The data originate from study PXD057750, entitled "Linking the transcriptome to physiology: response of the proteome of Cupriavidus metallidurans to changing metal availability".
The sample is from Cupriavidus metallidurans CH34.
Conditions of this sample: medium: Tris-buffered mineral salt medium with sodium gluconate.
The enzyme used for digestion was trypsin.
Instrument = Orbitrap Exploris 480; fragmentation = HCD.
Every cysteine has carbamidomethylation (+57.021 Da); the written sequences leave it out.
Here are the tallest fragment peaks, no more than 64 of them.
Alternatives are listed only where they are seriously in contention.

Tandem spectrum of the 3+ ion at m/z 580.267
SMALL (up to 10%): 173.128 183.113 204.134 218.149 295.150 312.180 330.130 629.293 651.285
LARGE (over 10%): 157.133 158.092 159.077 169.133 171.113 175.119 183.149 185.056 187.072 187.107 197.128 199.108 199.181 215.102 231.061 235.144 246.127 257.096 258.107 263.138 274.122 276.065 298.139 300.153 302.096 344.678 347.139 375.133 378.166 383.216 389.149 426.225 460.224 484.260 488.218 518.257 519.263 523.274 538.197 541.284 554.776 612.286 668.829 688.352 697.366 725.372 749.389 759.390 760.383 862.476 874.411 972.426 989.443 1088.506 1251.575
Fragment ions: 175.119 is y1 +R, 312.180 is y2 +H, 383.216 is y3 +A, 484.260 is y4 +T, 541.284 is y5 +G, 688.352 is y6 +F, 344.678 is y6++, 759.390 is y7 +A, 874.411 is y8 +D, 989.443 is y9 +N[Deamidated], 1088.506 is y10 +V, 1251.575 is y11 +Y, 274.122 is b2 +LC, 389.149 is b3 +D, 488.218 is b4 +V, 651.285 is b5 +Y, 158.092 is y1-NH3, 295.150 is y2-NH3, 523.274 is y5-H2O, 972.426 is y9-NH3, 246.127 is a2, 460.224 is a4, 159.077 is internal-GT, 187.072 is internal-DA, 187.107 is internal-DV-CO, 215.102 is internal-DV, 231.061 is internal-N[Deamidated]D, 235.144 is internal-VY-CO, 263.138 is internal-VY, 276.065 is internal-CD, 302.096 is internal-N[Deamidated]DA, 330.130 is internal-VN[Deamidated]D, 375.133 is internal-CDV, 378.166 is internal-DVY, 538.197 is internal-CDVY
Proposed peptide: LCDVYVN[Deamidated]DAFGTAHR
Est. probability: 0.99
Calculated mass: 1737.7781 Da; Backbone bonds with an ion: 13 of 14; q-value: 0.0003; Source protein: Phosphoglycerate kinase (pgk2, Q1LR39); Location: 158-172; Neutral mass: 1737.779 Da; Order not fixed by the main ion series: L1-C2